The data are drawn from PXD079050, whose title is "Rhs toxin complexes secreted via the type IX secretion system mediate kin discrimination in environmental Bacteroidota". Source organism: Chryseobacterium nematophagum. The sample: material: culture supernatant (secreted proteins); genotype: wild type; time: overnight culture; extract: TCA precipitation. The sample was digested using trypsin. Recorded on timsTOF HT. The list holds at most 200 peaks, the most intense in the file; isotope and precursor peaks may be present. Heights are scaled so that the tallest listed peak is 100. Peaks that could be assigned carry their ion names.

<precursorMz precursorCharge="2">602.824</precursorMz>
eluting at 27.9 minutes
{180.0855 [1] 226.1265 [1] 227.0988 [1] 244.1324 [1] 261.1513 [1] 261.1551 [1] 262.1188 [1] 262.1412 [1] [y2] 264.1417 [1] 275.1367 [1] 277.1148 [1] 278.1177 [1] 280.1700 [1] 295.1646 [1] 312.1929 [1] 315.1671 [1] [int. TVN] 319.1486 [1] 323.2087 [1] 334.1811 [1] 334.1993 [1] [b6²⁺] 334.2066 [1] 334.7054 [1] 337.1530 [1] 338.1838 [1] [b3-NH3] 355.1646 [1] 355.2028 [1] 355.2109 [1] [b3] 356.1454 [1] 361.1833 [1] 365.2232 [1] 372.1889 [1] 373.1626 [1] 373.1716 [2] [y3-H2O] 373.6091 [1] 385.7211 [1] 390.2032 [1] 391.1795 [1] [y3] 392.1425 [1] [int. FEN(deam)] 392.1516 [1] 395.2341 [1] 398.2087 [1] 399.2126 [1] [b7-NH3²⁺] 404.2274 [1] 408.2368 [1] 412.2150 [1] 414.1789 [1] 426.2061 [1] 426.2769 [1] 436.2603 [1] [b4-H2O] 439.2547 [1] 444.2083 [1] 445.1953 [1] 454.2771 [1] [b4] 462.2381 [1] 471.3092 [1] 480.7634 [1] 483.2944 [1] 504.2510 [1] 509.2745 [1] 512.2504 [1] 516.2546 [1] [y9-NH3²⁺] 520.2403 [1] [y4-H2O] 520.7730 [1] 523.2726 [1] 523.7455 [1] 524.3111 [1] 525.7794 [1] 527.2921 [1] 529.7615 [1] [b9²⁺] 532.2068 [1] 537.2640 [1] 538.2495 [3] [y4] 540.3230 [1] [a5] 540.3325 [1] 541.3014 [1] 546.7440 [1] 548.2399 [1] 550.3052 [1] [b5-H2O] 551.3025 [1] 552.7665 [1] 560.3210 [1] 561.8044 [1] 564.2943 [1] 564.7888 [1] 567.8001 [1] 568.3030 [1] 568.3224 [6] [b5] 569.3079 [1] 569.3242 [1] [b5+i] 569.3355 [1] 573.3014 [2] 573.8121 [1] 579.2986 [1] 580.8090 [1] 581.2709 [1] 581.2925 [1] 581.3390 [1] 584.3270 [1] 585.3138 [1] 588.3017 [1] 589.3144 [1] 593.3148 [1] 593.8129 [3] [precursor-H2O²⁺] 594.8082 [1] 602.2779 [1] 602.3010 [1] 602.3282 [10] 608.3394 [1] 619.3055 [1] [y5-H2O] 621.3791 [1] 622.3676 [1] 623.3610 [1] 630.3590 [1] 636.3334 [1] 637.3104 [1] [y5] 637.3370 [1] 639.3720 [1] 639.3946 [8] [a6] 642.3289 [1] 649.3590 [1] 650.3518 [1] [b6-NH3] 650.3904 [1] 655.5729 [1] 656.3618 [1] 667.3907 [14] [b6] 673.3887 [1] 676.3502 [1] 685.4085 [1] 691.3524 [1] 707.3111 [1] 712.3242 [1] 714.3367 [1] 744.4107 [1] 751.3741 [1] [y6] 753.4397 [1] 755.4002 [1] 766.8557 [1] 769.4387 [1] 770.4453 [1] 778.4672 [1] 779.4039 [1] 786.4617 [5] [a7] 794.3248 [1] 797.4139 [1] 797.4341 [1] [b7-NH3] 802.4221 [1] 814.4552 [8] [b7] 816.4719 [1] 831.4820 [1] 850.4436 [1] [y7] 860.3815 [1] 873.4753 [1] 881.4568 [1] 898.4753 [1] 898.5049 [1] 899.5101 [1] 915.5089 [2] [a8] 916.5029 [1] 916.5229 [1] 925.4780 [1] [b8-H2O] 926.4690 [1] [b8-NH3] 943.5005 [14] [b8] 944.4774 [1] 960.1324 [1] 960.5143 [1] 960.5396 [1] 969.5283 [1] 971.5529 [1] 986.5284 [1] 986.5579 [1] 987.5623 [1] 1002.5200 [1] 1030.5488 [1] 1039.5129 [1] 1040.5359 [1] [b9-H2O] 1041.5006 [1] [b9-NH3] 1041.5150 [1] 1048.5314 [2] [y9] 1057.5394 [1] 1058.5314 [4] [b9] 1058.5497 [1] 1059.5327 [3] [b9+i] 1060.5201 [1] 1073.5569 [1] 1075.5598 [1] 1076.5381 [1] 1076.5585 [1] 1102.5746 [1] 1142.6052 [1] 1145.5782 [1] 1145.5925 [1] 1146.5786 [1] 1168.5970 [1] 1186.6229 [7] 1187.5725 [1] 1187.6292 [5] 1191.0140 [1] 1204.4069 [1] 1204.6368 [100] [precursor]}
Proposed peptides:
1) RPTVNVFEN(deam)K [99%]
Elemental formula: C53H85N15O17
Theoretical neutral mass: 1203.6248 Da
Intensity explained: 69%
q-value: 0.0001
Order not fixed by the main ion series: P2-T3